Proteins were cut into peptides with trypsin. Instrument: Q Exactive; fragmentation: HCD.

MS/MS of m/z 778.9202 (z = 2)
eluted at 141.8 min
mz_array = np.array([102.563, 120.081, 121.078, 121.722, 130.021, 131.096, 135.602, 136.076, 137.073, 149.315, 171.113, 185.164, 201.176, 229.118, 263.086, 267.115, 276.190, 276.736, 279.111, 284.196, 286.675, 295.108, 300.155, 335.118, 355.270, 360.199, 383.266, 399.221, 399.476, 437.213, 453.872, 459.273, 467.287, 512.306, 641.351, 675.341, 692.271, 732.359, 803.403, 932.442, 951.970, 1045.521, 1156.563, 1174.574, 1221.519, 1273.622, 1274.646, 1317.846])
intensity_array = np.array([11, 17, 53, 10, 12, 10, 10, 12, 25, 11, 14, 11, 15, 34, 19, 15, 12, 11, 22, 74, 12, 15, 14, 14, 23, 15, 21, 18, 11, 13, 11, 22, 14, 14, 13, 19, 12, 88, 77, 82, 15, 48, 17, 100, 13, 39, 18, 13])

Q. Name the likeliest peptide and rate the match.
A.
1. LGIVELEAGTDVAGGR [99%]

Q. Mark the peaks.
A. b(2) (171.11), internal VE (229.12), b(3) (284.20), a(4) (355.27), y(4) (360.20), b(4) (383.27), internal GIVE (399.22), y(5) (459.27), b(5) (512.31), y(7) (675.34), y(8) (732.36), y(9) (803.40), y(10) (932.44), y(11) (1045.52), y(12)-H2O (1156.56), y(12) (1174.57), y(13) (1273.62)

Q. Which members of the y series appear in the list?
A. y4, y5, y7, y8, y9, y10, y11, y12 and y13.

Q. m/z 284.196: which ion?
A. mz=284.196; ion=b(3); description=the first 3 residues (LGI), charge 1+

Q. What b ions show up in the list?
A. b2, b3, b4 and b5.